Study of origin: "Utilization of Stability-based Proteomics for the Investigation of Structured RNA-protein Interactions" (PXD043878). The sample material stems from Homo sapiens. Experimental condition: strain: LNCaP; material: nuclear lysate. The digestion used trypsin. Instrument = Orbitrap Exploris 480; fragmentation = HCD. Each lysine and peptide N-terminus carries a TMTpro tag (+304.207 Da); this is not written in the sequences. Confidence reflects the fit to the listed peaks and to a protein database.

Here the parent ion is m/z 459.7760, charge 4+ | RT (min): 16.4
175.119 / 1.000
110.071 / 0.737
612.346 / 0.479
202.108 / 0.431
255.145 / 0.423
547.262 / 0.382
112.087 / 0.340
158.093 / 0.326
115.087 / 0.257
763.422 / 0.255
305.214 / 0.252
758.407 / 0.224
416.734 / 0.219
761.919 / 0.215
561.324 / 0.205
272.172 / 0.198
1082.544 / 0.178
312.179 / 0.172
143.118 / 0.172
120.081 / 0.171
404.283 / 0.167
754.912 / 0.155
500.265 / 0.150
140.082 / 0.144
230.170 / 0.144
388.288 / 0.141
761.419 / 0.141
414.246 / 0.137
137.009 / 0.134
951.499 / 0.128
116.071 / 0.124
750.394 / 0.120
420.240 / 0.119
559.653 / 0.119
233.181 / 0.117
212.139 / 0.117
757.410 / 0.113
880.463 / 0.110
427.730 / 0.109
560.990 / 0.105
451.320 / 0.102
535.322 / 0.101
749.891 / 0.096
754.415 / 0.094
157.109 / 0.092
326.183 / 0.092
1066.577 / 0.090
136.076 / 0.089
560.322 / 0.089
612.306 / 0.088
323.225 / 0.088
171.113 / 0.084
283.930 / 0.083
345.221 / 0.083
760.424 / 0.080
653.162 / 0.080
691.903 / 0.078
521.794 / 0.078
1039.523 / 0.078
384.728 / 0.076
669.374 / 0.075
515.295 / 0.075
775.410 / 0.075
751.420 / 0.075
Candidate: KMAERPTAAPR, 0.99
Chemical formula: C67[13C]14H140N20[15N]4O21S; Theoretical neutral mass: 1835.0697 Da; Precursor error: +2.8 ppm; Share of listed intensity explained: 35%; From protein: Anillin (ANLN, Q9NQW6); Protein positions: 22-32; Precursor neutral mass: 1835.075 Da
Fragment matches:
112.087: imm. R-NH3
157.109: y1-H2O
158.093: y1-NH3
175.119: y1
255.145: y2-NH3
272.172: y2
305.214: intact tag
326.183: y3-NH3
384.728: y7++
414.246: y4
515.295: y5
612.346: y6
751.420: y7-NH3
880.463: y8-NH3
951.499: y9-NH3
1082.544: y10-NH3